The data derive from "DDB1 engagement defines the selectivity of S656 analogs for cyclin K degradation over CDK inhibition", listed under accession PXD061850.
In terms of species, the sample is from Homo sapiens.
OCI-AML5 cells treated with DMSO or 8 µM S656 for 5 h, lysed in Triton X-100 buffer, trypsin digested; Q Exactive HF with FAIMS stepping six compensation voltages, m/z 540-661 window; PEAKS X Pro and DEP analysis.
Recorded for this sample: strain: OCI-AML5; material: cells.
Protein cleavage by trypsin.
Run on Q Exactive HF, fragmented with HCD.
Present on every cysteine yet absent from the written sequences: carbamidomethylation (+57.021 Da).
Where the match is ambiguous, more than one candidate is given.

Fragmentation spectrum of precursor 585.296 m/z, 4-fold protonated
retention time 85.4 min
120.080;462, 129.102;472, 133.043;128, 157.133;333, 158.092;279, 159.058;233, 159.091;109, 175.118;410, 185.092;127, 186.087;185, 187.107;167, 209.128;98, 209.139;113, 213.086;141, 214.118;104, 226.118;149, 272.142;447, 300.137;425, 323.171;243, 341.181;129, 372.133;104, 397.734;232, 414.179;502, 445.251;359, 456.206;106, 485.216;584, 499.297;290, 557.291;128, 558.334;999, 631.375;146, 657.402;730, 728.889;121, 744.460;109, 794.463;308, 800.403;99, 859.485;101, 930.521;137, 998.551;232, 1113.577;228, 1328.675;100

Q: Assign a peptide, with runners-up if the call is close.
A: [+26.0157]-ICNAVSPDKDVDGFHVINVGR - high

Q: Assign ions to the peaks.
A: imm F (120.080) | imm C(cam) (133.043) | y1-NH3 (158.092) | y1 (175.118) | internal SP (185.092) | internal NA (186.087) | internal VS (187.107) | internal PD (213.086) | internal NV (214.118) | a2 (272.142) | b2 (300.137) | internal PDK (341.181) | y7++ (397.734) | b3 (414.179) | y4 (445.251) | internal PDKD (456.206) | b4 (485.216) | y10++ (557.291) | y5 (558.334) | y6 (657.402) | y7 (794.463) | y9 (998.551) | y10 (1113.577)

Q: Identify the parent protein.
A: Bifunctional methylenetetrahydrofolate dehydrogenase/cyclohydrolase, mitochondrial (MTHFD2, P13995), residues 144 to 164.

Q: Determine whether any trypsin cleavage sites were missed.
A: 1 missed, following K9.